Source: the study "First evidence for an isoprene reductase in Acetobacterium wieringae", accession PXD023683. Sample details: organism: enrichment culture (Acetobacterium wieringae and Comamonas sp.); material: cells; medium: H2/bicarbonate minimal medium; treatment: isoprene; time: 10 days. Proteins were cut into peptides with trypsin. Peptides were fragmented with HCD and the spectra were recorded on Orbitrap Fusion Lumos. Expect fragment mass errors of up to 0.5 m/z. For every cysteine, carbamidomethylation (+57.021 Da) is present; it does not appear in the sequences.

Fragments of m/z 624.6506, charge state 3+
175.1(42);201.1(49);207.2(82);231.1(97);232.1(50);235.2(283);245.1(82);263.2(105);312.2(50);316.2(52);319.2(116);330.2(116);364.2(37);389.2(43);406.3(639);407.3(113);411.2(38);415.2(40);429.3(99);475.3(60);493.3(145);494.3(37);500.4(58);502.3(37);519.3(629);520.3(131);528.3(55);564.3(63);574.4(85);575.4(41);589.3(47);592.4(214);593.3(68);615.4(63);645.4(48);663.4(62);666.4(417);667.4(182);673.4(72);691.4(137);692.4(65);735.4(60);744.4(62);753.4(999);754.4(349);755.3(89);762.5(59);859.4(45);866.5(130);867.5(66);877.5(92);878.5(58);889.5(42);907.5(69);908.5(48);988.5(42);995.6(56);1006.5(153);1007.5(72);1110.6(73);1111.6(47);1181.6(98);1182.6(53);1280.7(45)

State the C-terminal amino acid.
R = arginine.

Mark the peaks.
y7: 753.4
y4: 406.3
y5: 519.3
y6: 666.4
y7+i: 754.4
a2: 235.2
b5: 592.4
y6+i: 667.4
b9: 1006.5
b4: 493.3
b6: 691.4
y5+i: 520.3
y8: 866.5
y3: 319.2
y4+i: 407.3
b2: 263.2
y11: 1181.6
b8: 877.5
b5-H2O: 574.4
b2-H2O: 245.1
y10: 1110.6
b9+i: 1007.5
b6-H2O: 673.4
b5+i: 593.3
y8+i: 867.5
b6+i: 692.4
a5: 564.3
b7-H2O: 744.4
a6: 663.4
b4-H2O: 475.3
y7-H2O: 735.4
b7: 762.5
b8+i: 878.5
y9: 995.6
y11+i: 1182.6
y10+i: 1111.6
b8-H2O: 859.4
y12: 1280.7
y4-NH3: 389.2
b9-H2O: 988.5
y1: 175.1
b5-H2O+i: 575.4
y5-NH3: 502.3
b4+i: 494.3
b3: 364.2

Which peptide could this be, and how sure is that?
{"YVTEVVADEISFLSSGR": "near certain, 99%"}

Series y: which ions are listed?
y1, y3, y4, y5, y6, y7, y8, y9, y10, y11 and y12.

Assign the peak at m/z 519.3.
Ion: y5. m/z: 519.3. Corresponds to the last 5 residues (LSSGR), charge 1+.

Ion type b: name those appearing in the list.
b2, b3, b4, b5, b6, b7, b8 and b9.